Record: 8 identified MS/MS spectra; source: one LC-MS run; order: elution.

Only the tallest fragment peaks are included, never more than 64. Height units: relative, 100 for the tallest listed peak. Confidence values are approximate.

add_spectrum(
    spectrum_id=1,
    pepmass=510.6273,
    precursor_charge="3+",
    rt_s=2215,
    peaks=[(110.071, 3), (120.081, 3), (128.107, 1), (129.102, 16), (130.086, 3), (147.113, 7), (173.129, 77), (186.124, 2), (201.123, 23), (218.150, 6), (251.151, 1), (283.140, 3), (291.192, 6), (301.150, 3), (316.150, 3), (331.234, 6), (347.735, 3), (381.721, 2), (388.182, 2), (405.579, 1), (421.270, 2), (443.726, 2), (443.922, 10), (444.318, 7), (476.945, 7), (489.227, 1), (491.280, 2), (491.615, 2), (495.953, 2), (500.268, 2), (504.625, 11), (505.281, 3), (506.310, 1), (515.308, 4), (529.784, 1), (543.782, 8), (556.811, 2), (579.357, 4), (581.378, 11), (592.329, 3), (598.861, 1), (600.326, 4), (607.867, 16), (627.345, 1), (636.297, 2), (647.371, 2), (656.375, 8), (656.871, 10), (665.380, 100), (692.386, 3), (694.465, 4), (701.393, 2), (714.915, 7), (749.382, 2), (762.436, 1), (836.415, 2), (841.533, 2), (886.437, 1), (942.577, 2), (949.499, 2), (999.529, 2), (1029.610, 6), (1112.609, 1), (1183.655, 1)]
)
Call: TVDGKSTFLHILAK - confident
Calculated mass: 1528.8613 Da; Share of listed intensity explained: 90%
Fragment matches:
- 110.071: Imm-H
- 120.081: Imm-F
- 129.102: y1-H2O
- 130.086: y1-NH3
- 147.113: y1
- 173.129: a2
- 186.124: internal GK
- 201.123: b2
- 218.150: y2
- 251.151: internal LH
- 291.192: y5++
- 301.150: internal DGK
- 316.150: b3
- 331.234: y3
- 347.735: y6++
- 388.182: internal DGKS
- 405.579: y11+++
- 421.270: y7++
- 443.922: y12+++
- 444.318: y4
- 476.945: y13+++
- 504.625: precursor-H2O+++
- 515.308: y9++
- 543.782: b10++
- 579.357: y10++
- 581.378: y5
- 598.861: y11-H2O++
- 600.326: b11++
- 607.867: y11++
- 656.375: y12-H2O++
- 656.871: b12++
- 665.380: y12++
- 692.386: b13++
- 694.465: y6
- 714.915: y13++
- 836.415: b8
- 841.533: y7
- 942.577: y8
- 949.499: b9
- 1029.610: y9

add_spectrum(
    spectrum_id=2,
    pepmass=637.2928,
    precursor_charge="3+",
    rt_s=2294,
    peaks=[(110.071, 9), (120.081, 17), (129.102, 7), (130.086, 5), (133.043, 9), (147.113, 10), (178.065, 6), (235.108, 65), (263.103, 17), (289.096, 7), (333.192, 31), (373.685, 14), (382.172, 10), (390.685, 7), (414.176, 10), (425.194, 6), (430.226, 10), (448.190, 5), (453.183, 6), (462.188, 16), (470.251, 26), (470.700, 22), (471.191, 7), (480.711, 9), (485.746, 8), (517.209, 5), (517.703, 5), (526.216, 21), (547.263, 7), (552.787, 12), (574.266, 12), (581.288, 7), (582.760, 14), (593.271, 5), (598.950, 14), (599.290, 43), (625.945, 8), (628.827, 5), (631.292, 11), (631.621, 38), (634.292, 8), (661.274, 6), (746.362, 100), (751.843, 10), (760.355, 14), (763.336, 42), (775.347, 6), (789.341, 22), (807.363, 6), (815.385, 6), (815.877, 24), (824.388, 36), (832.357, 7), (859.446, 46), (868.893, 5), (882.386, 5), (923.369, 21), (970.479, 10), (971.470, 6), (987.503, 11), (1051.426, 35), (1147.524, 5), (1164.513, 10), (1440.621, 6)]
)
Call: DFQRSEC[+57.0215]QLFEHWK - confident
Calculated mass: 1908.8577 Da; Share of listed intensity explained: 87%
Fragment matches:
- 110.071: Imm-H
- 120.081: Imm-F
- 129.102: y1-H2O
- 130.086: y1-NH3
- 133.043: Imm-C(cam)
- 147.113: y1
- 235.108: a2
- 263.103: b2
- 289.096: internal C[+57.0215]Q
- 333.192: y2
- 373.685: y5++
- 382.172: b6++
- 414.176: internal FEH
- 430.226: y6++
- 453.183: b7-H2O++
- 462.188: b7++
- 470.251: y3
- 485.746: y7-NH3++
- 517.209: b8-H2O++
- 517.703: b8-NH3++
- 526.216: b8++
- 547.263: b4
- 574.266: y8++
- 581.288: y4-H2O
- 582.760: b9++
- 598.950: y13+++
- 599.290: y4
- 631.292: precursor-H2O+++
- 631.621: precursor-NH3+++
- 634.292: b5
- 746.362: y5
- 751.843: y11-NH3++
- 760.355: y11++
- 763.336: b6
- 789.341: b12++
- 815.385: y12-H2O++
- 815.877: y12-NH3++
- 824.388: y12++
- 859.446: y6
- 882.386: b13++
- 923.369: b7
- 970.479: y7-NH3
- 987.503: y7
- 1051.426: b8
- 1164.513: b9
- 1440.621: b11

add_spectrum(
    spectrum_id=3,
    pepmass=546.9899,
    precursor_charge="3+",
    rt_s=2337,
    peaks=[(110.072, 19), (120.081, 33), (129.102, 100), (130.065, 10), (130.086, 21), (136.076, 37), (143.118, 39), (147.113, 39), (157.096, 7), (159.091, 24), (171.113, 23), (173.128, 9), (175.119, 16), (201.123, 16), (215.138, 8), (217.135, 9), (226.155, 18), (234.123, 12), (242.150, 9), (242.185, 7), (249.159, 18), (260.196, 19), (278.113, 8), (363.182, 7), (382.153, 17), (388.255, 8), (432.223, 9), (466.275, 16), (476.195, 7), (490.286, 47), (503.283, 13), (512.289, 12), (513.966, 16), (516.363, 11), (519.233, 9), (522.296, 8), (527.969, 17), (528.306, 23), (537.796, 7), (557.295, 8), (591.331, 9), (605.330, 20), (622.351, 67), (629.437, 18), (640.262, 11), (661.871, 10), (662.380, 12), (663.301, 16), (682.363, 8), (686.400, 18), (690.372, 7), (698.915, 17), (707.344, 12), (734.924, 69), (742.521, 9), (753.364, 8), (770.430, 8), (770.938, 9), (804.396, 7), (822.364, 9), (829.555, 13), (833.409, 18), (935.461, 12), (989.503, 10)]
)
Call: VAPKPRLSGWTWLK - probable
Calculated mass: 1637.9406 Da; Share of listed intensity explained: 43%
Fragment matches:
- 129.102: y1-H2O
- 130.086: y1-NH3
- 143.118: a2
- 147.113: y1
- 159.091: Imm-W
- 171.113: b2
- 242.185: y2-H2O
- 260.196: y2
- 490.286: y12+++
- 513.966: y13+++
- 622.351: y10++
- 686.400: y11++
- 734.924: y12++

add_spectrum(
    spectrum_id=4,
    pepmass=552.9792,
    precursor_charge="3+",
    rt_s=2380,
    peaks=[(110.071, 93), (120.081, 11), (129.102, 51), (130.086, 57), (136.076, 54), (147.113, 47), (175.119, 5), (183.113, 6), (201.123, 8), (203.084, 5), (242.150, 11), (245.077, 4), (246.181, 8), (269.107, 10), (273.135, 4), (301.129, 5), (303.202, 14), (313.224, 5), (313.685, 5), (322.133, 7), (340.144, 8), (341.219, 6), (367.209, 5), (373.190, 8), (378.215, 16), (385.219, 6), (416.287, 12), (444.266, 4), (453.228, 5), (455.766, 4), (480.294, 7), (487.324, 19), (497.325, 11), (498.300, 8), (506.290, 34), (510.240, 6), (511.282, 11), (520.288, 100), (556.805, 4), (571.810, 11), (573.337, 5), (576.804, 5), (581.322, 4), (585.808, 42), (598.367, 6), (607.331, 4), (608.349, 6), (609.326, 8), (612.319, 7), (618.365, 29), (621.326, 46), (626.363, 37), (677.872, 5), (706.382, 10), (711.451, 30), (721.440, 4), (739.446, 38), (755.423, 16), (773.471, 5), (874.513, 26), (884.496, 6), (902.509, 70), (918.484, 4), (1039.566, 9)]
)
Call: EVRLQLYHMALGVK - confident
Calculated mass: 1655.9181 Da; Share of listed intensity explained: 88%
Fragment matches:
- 110.071: Imm-H
- 129.102: y1-H2O
- 130.086: y1-NH3
- 136.076: Imm-Y
- 147.113: y1
- 201.123: a2
- 203.084: internal MA
- 242.150: internal LQ
- 246.181: y2
- 269.107: internal HM
- 273.135: internal YH-CO
- 301.129: internal YH
- 303.202: y3
- 313.685: b5++
- 340.144: internal HMA
- 341.219: internal ALGV
- 367.209: b3-H2O
- 373.190: internal MALG
- 378.215: y7++
- 385.219: b3
- 416.287: y4
- 453.228: internal HMAL
- 480.294: b4-H2O
- 487.324: y5
- 498.300: b4
- 511.282: b8-H2O++
- 520.288: b8++
- 571.810: y10-NH3++
- 576.804: b9-H2O++
- 585.808: b9++
- 598.367: a5
- 608.349: b5-H2O
- 612.319: b10-H2O++
- 618.365: y6
- 621.326: b10++
- 626.363: b5
- 677.872: b11++
- 706.382: b12++
- 711.451: a6
- 721.440: b6-H2O
- 739.446: b6
- 755.423: y7
- 874.513: a7
- 884.496: b7-H2O
- 902.509: b7
- 918.484: y8
- 1039.566: b8

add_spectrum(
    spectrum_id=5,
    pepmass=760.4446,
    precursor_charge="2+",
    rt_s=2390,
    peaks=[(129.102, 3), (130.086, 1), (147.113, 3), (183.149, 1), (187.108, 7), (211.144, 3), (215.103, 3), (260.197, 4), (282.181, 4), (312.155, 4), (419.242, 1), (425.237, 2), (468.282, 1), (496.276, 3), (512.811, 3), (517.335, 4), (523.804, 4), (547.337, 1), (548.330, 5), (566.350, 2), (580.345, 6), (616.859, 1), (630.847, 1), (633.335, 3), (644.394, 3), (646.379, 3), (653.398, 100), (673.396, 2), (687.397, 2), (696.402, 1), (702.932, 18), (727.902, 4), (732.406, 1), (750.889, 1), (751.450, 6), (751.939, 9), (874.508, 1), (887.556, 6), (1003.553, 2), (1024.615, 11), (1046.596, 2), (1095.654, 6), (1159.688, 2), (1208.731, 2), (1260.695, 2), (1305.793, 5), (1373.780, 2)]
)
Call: DVPLAHKLEGSLLK - confident
Calculated mass: 1518.8770 Da; Share of listed intensity explained: 88%
Fragment matches:
- 129.102: y1-H2O
- 130.086: y1-NH3
- 147.113: y1
- 183.149: internal PL-CO
- 187.108: a2
- 211.144: internal PL
- 215.103: b2
- 260.197: y2
- 282.181: internal PLA
- 312.155: b3
- 419.242: internal PLAH
- 425.237: b4
- 468.282: a5
- 496.276: b5
- 512.811: y9++
- 517.335: y5
- 547.337: internal PLAHK
- 548.330: y10++
- 630.847: b12++
- 633.335: b6
- 644.394: y12-H2O++
- 646.379: y6
- 653.398: y12++
- 687.397: b13++
- 702.932: y13++
- 751.939: precursor-NH3++
- 874.508: b8
- 887.556: y8
- 1003.553: b9
- 1024.615: y9
- 1095.654: y10
- 1208.731: y11
- 1260.695: b12
- 1305.793: y12
- 1373.780: b13

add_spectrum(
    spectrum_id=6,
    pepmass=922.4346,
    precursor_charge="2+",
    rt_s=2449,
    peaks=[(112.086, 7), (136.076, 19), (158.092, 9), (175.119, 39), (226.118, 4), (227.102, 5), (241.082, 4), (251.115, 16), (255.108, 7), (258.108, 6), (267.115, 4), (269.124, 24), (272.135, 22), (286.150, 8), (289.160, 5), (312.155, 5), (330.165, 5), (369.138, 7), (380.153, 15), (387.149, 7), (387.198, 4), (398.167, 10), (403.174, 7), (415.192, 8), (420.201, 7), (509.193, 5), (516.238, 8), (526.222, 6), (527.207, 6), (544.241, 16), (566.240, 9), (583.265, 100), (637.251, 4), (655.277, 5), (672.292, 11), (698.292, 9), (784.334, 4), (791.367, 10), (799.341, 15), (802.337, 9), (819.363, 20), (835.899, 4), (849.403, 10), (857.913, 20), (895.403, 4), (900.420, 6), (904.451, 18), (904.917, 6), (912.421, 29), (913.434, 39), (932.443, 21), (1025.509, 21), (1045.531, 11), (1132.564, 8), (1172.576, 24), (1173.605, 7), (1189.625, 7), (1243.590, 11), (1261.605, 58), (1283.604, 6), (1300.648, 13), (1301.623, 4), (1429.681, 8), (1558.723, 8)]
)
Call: EREEQFILTDYMNR - confident
Calculated mass: 1842.8570 Da; Share of listed intensity explained: 87%
Fragment matches:
- 112.086: Imm-R-NH3
- 136.076: Imm-Y
- 158.092: y1-NH3
- 175.119: y1
- 258.108: internal EQ
- 269.124: b2-NH3
- 272.135: y2-NH3
- 286.150: b2
- 289.160: y2
- 312.155: internal LTD-H2O
- 330.165: internal LTD
- 369.138: internal EEQ-H2O
- 387.149: internal EEQ
- 387.198: a3
- 398.167: b3-NH3
- 403.174: y3-NH3
- 415.192: b3
- 420.201: y3
- 516.238: a4
- 526.222: b4-H2O
- 527.207: b4-NH3
- 544.241: b4
- 566.240: y4-NH3
- 583.265: y4
- 655.277: b5-NH3
- 672.292: b5
- 698.292: y5
- 791.367: a6
- 799.341: y6
- 802.337: b6-NH3
- 819.363: b6
- 849.403: y13-NH3++
- 857.913: y13++
- 895.403: y7-NH3
- 904.451: a7
- 912.421: y7
- 913.434: precursor-H2O++
- 932.443: b7
- 1025.509: y8
- 1045.531: b8
- 1172.576: y9
- 1243.590: b10-H2O
- 1261.605: b10
- 1283.604: y10-NH3
- 1300.648: y10
- 1429.681: y11
- 1558.723: y12

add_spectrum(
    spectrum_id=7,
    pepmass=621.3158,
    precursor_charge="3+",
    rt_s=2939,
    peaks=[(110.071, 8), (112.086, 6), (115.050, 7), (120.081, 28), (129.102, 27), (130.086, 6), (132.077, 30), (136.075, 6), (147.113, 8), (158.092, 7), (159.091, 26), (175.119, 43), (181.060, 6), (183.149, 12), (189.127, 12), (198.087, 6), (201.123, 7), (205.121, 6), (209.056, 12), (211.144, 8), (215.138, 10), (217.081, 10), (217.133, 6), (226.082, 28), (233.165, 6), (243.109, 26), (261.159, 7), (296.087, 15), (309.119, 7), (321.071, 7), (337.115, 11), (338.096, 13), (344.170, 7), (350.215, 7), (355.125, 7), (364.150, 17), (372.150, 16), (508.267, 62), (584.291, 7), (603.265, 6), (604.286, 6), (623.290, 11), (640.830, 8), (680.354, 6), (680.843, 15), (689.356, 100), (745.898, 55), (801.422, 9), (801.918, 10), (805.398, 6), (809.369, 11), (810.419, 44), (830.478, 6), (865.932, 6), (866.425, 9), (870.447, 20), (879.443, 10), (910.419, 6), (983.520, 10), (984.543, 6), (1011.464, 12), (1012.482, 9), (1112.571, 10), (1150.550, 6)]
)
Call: NQELPLRTTWDFWR - confident
Calculated mass: 1860.9271 Da; Share of listed intensity explained: 62%
Fragment matches:
- 112.086: Imm-R-NH3
- 120.081: Imm-F
- 158.092: y1-NH3
- 159.091: Imm-W
- 175.119: y1
- 183.149: internal LP-CO
- 211.144: internal LP
- 226.082: b2-NH3
- 243.109: b2
- 344.170: y2-NH3
- 355.125: b3-NH3
- 372.150: b3
- 508.267: y3
- 584.291: y8++
- 623.290: y4
- 640.830: y9++
- 680.354: y10-H2O++
- 680.843: y10-NH3++
- 689.356: y10++
- 745.898: y11++
- 801.422: y12-H2O++
- 801.918: y12-H2O++ 13C
- 809.369: y5
- 810.419: y12++
- 865.932: y13-NH3++
- 910.419: y6
- 1011.464: y7
- 1150.550: y8-NH3

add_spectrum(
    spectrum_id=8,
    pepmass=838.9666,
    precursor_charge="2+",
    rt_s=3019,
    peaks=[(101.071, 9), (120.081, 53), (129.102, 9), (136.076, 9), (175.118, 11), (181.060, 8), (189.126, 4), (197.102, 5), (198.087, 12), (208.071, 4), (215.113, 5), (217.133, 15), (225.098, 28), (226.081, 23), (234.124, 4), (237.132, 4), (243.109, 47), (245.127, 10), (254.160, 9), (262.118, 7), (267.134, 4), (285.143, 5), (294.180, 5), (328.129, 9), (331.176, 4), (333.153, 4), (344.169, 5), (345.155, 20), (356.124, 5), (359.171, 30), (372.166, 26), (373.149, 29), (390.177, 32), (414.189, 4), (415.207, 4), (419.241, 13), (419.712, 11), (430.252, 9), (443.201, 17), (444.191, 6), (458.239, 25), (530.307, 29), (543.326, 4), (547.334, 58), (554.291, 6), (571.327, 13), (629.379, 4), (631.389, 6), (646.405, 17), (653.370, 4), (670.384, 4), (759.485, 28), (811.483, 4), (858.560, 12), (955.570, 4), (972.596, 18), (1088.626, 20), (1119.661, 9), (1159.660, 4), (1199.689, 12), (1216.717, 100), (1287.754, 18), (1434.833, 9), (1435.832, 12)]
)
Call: QNFAPFNVLVPRFK - confident
Calculated mass: 1675.9198 Da; Share of listed intensity explained: 78%
Fragment matches:
- 101.071: a1
- 120.081: Imm-F
- 129.102: y1-H2O
- 215.113: a2
- 217.133: internal PF-CO
- 225.098: b2-H2O
- 226.081: b2-NH3
- 234.124: internal NF-CO
- 243.109: b2
- 245.127: internal PF
- 254.160: internal PR
- 262.118: internal NF
- 294.180: y2
- 333.153: internal NFA
- 359.171: internal PFN
- 372.166: b3-H2O
- 373.149: b3-NH3
- 390.177: b3
- 443.201: b4-H2O
- 444.191: b4-NH3
- 458.239: internal PFNV
- 530.307: y4-NH3
- 547.334: y4
- 571.327: internal PFNVL
- 629.379: y5-NH3
- 646.405: y5
- 759.485: y6
- 858.560: y7
- 955.570: y8-NH3
- 972.596: y8
- 1119.661: y9
- 1199.689: y10-NH3
- 1216.717: y10
- 1287.754: y11
- 1434.833: y12
- 1435.832: y12 13C

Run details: Conditions of this sample: run type: standard. For these spectra the fragmentation method was HCD. Material: synthetic peptides.